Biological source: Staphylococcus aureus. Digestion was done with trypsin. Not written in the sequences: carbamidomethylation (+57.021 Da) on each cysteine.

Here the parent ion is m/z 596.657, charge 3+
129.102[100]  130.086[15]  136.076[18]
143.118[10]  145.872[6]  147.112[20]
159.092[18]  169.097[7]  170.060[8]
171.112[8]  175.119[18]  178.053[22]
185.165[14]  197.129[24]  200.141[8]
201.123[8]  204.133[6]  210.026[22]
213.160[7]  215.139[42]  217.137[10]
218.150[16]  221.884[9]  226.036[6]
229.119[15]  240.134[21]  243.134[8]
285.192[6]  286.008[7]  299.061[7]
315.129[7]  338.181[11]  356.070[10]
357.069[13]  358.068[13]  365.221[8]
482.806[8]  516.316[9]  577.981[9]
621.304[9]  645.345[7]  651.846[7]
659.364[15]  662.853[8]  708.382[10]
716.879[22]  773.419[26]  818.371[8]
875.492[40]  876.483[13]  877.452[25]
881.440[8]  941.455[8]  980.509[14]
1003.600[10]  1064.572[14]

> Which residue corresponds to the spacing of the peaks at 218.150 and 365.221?
Between the peaks lies a gap of 147.071, matching phenylalanine (F), for which the residue mass is 147.068.

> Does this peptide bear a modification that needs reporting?
Nope.

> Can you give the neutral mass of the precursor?
Subtract 1.00728 from the m/z and multiply the result by 3: 1786.949 Da.

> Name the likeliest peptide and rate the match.
EILDGQEKPATQLFAK, probability 0.99

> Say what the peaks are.
- y1-H2O, 129.102
- y1-NH3, 130.086
- y1, 147.112
- y2-H2O, 200.141
- y2-NH3, 201.123
- a2, 215.139
- y2, 218.150
- b2, 243.134
- int(GQE), 315.129
- y3, 365.221
- y12^2, 659.364
- y13^2, 716.879
- y14^2, 773.419
- y8, 875.492
- y9, 1003.600

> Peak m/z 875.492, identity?
Ion y8 is the peak at m/z 875.492: the last 8 residues (PATQLFAK), charge 1+.

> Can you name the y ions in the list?
y1, y2, y3, y8, y9, y12, y13 and y14.